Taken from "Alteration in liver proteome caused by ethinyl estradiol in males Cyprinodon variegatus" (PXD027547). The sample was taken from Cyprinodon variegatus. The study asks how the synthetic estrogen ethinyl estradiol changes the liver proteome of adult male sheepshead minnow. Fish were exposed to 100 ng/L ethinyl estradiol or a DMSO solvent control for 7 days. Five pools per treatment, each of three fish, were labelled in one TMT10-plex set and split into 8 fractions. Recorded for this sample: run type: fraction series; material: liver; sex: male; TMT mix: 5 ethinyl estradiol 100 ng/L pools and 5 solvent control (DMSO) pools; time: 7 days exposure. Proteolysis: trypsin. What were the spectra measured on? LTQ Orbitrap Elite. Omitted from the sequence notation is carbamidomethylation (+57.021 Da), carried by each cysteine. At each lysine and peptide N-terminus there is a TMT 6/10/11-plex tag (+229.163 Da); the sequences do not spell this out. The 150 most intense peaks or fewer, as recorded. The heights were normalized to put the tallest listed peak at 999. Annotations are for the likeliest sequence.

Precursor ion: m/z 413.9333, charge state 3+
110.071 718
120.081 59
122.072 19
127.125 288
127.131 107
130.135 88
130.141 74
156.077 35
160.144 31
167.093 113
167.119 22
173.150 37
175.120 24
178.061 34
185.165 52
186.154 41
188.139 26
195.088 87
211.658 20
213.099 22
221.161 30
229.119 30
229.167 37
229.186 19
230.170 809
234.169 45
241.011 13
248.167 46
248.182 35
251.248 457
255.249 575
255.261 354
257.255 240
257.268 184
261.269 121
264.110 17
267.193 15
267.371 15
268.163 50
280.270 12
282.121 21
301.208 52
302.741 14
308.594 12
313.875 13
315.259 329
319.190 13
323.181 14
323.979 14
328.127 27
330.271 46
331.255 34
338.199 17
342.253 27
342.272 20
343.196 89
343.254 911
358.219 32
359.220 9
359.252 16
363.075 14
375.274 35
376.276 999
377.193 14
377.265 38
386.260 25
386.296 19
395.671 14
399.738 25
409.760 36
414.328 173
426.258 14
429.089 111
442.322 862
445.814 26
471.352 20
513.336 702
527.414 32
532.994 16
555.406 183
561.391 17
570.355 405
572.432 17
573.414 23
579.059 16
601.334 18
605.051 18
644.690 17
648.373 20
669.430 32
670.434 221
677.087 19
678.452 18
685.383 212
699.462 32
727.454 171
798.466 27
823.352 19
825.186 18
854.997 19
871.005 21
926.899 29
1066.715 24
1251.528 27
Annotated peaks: imm. H = 110.07, tag reporter = 127.13, tag reporter = 127.13, tag reporter = 130.14, tag reporter = 130.14, GH-CO internal = 167.09, GH internal = 195.09, ID internal = 229.12, tag ion = 230.17, a1 = 315.26, y4^2+ = 343.20, b1 = 343.25, y1-NH3 = 359.25, y1 = 376.28, y5^2+ = 399.74, b2 = 442.32, y2 = 513.34, a3 = 527.41, b3 = 555.41, y3 = 570.36, b4 = 670.43, y4 = 685.38, a5 = 699.46, b5 = 727.45, y5 = 798.47
Shortlist:
- LVIDGHK | 99%
Mods: only the fixed ones
Mass error: +2.3 ppm
Explained intensity: 65%
From protein: Glyceraldehyde-3-phosphate dehydrogenase (A0A3Q2G876)
Neutral mass: 1238.778 Da